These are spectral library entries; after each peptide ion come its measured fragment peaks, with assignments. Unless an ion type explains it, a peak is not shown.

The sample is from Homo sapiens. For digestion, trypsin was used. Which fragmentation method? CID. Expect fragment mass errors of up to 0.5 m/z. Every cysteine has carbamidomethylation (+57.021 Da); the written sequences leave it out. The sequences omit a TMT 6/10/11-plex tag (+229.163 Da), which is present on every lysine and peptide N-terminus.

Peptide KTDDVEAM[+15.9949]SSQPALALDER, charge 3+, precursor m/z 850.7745
304.23|30 <y2>
402.40|42 <b3^2>
459.72|37 <b4^2>
573.72|15 <b6^2>
603.34|15 <y5>
609.43|55 <b7^2>
760.86|16 <b10-H2O^2>
769.89|14 <b10^2>
834.32|100 <b11^2>
884.48|93 <y8>
885.62|48 <y8 13C>
1010.34|24 <b15^2>
1012.70|13 <y9>
1013.60|6 <y9 13C>
1124.28|41 <b17^2>
1186.50|16 <y11>
1187.63|13 <y11 13C>
P(correct): 99%